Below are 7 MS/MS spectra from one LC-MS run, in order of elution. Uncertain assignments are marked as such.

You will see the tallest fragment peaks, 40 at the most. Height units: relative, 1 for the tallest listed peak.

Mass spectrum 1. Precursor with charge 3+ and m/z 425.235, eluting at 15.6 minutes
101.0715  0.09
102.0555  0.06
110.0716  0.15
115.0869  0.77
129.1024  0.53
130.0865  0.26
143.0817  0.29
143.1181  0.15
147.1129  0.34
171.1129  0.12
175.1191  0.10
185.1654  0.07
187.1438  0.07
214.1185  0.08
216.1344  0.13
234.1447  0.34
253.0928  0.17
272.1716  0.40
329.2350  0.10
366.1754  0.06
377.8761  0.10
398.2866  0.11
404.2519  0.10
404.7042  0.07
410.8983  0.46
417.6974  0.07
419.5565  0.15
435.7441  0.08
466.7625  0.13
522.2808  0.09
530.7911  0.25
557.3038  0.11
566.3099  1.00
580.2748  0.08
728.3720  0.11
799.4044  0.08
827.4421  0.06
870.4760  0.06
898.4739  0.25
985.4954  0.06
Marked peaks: 101.0715 = imm Q | 102.0555 = imm E | 115.0869 = a1 | 129.1024 = y1-H2O | 130.0865 = y1-NH3 | 143.0817 = b1 | 143.1181 = internal AV-CO | 147.1129 = y1 | 171.1129 = internal AV | 214.1185 = b2 | 216.1344 = y2-H2O | 234.1447 = y2 | 377.8761 = y10+++ | 404.2519 = y4 | 419.5565 = parent-NH3+++ | 466.7625 = y8++ | 522.2808 = y9-NH3++ | 530.7911 = y9++ | 557.3038 = y10-H2O++ | 566.3099 = y10++
Candidates:
  (carb)-VAQKREDAVSK | 0.99
Monoisotopic mass: 1272.6786 Da | Precursor neutral mass: 1272.683 Da

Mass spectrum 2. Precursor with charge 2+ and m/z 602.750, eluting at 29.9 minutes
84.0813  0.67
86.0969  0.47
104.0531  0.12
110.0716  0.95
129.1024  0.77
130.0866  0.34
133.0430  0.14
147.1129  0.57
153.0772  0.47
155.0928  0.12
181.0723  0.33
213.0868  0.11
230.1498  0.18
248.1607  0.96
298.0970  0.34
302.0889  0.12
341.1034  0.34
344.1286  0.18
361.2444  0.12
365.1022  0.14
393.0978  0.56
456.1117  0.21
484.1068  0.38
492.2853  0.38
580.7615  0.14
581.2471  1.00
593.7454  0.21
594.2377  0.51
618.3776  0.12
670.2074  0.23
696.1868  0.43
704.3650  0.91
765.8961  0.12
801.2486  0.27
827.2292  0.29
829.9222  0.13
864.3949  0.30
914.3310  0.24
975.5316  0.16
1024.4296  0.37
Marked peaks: 84.0813 = imm K-NH3 | 86.0969 = imm L/I | 104.0531 = imm M | 110.0716 = imm H | 129.1024 = y1-H2O | 130.0866 = y1-NH3 | 133.0430 = imm C(cam) | 147.1129 = y1 | 153.0772 = a1 | 181.0723 = b1 | 213.0868 = internal PD | 230.1498 = y2-H2O | 248.1607 = y2 | 341.1034 = b2 | 344.1286 = internal PDM | 361.2444 = y3 | 492.2853 = y4 | 593.7454 = parent-H2O++ | 594.2377 = parent-NH3++ | 704.3650 = y6 | 864.3949 = y7 | 1024.4296 = y8
Candidates:
  (carb)-HC(cam)C(cam)PDMITK | 0.99
Monoisotopic mass: 1203.4835 Da | Precursor neutral mass: 1203.485 Da

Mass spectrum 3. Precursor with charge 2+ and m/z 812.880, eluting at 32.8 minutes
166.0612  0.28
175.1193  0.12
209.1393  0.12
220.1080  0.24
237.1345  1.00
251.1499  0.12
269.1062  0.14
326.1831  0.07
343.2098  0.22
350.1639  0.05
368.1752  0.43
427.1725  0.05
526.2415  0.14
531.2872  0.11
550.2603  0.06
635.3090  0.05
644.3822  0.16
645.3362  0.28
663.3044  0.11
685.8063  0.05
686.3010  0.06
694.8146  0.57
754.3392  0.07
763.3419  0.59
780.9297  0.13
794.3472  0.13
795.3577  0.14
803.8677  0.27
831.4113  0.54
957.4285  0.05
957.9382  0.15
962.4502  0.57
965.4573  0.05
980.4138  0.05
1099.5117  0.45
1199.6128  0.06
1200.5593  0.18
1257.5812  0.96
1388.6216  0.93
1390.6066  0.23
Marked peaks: 175.1193 = y1 | 209.1393 = a2 | 237.1345 = b2 | 269.1062 = internal HM | 326.1831 = y3-NH3 | 343.2098 = y3 | 350.1639 = b3-H2O | 368.1752 = b3 | 526.2415 = b5 | 531.2872 = y5 | 550.2603 = y9++ | 635.3090 = a6 | 645.3362 = y6 | 663.3044 = b6 | 685.8063 = y12-H2O++ | 686.3010 = y12-NH3++ | 694.8146 = y12++ | 754.3392 = y13-H2O++ | 763.3419 = y13++ | 794.3472 = b7 | 803.8677 = parent-H2O++ | 831.4113 = y7 | 962.4502 = y8 | 1099.5117 = y9 | 1200.5593 = y10 | 1257.5812 = y11 | 1388.6216 = y12
Candidates:
  VHMGTHMWNSTPAR | 0.99
Monoisotopic mass: 1623.7399 Da | Precursor neutral mass: 1623.745 Da

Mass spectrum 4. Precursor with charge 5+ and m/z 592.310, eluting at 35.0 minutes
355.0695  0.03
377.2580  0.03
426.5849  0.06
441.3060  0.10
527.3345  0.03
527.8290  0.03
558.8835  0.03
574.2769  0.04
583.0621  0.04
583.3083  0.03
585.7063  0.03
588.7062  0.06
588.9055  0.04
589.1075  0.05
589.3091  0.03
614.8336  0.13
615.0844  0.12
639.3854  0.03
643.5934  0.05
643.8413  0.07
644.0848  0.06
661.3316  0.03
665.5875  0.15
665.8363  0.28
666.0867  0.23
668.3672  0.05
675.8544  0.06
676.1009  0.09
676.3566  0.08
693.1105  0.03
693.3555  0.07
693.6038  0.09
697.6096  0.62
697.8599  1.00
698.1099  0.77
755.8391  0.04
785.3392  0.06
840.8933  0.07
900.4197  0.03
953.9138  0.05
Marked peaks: 426.5849 = y11+++ | 441.3060 = y7++ | 527.3345 = y9++ | 588.7062 = parent-H2O^5 | 588.9055 = parent-NH3^5 | 589.1075 = parent-NH3^5 iso1 | 589.3091 = parent-NH3^5 iso2 | 639.3854 = y11++ | 668.3672 = y17+++ | 840.8933 = b15++
Candidates:
  GLSEDARPEERPVEDSHGDVIRPLRK | 0.60
  something else | 0.40
Precursor neutral mass: 2956.514 Da

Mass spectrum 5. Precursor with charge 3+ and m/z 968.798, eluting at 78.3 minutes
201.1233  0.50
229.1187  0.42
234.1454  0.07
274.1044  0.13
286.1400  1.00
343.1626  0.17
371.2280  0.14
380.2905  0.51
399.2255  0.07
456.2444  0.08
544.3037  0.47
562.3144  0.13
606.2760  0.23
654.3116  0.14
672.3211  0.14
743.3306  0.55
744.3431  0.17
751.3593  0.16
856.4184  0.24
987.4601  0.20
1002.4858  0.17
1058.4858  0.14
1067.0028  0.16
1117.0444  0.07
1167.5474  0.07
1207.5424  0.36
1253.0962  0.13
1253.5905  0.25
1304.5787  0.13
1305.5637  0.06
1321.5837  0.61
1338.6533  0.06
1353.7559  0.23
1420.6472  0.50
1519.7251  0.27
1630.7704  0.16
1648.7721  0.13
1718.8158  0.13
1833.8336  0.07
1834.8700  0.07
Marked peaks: 201.1233 = a2 | 229.1187 = b2 | 234.1454 = y2 | 274.1044 = internal GDT | 286.1400 = b3 | 343.1626 = internal GLGD | 371.2280 = a4 | 399.2255 = b4 | 456.2444 = b5 | 606.2760 = y5 | 654.3116 = b7-H2O | 672.3211 = b7 | 743.3306 = y6 | 751.3593 = y13-H2O++ | 856.4184 = y7 | 987.4601 = y8 | 1002.4858 = y18++ | 1058.4858 = y19-NH3++ | 1067.0028 = y19++ | 1167.5474 = b12-H2O | 1207.5424 = y10 | 1253.0962 = y23++ | 1253.5905 = y23++ iso1 | 1321.5837 = y11 | 1420.6472 = y12 | 1519.7251 = y13 | 1630.7704 = y14-NH3 | 1718.8158 = y15 | 1833.8336 = y16
Candidates:
  DLGLGDTVEGLDAQVVNGYMIHDQESK at M+1 | 0.90
Monoisotopic mass: 2902.3655 Da | Precursor neutral mass: 2903.372 Da (M+1 peak)

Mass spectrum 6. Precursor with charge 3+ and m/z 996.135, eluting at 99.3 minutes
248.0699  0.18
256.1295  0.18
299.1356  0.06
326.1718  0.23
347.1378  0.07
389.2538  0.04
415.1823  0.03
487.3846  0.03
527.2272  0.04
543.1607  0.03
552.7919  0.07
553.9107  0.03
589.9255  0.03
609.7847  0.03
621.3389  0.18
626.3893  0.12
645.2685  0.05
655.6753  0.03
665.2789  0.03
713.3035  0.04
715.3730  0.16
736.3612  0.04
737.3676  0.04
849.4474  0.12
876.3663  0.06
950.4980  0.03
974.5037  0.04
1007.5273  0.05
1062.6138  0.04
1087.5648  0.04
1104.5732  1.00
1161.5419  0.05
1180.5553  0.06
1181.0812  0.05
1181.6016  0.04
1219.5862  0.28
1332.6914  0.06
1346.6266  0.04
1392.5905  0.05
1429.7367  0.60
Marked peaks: 248.0699 = b2 | 256.1295 = internal PGT | 299.1356 = internal PNS | 326.1718 = internal PID | 347.1378 = b3 | 389.2538 = y3 | 415.1823 = internal PMW | 527.2272 = internal PNSPM | 552.7919 = y10++ | 621.3389 = y5 | 645.2685 = b6 | 665.2789 = internal PMWYS | 713.3035 = internal PNSPMW | 715.3730 = y13++ | 736.3612 = y6 | 849.4474 = y7 | 950.4980 = y8 | 1007.5273 = y9 | 1087.5648 = y10-NH3 | 1104.5732 = y10 | 1219.5862 = y11 | 1332.6914 = y12 | 1392.5905 = b12-H2O | 1429.7367 = y13
Candidates:
  SC(cam)VPNSPMWYSTFPIDPGTLDTMLTR | 0.99
Monoisotopic mass: 2985.3711 Da | Precursor neutral mass: 2985.383 Da

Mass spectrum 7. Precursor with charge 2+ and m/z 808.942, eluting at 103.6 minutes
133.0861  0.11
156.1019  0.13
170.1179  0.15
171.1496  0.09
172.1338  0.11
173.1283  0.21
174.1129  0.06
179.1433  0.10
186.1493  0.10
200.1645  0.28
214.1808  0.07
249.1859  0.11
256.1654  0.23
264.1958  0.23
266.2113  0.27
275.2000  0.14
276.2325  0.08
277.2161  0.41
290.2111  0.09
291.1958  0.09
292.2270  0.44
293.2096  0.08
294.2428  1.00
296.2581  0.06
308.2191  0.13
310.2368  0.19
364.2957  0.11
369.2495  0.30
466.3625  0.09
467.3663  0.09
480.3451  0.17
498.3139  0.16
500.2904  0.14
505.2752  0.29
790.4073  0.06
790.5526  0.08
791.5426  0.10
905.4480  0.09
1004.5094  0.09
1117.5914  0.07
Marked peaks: 256.1654 = b2 | 369.2495 = b3 | 500.2904 = b4 | 505.2752 = y4 | 790.4073 = y7 | 905.4480 = y8 | 1004.5094 = y9 | 1117.5914 = y10
Candidates:
  (carb)-VLLMLVDGIDPNFK | 0.99
Monoisotopic mass: 1615.8644 Da | Precursor neutral mass: 1615.869 Da

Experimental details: The biological material was derived from Homo sapiens. Conditions of this sample: strain: U2OS; treatment: hydroxyurea; time: 2 h; extract: His10-SUMO-2 conjugate purification (denaturing). Digestion was done with trypsin. Acquired with HCD fragmentation.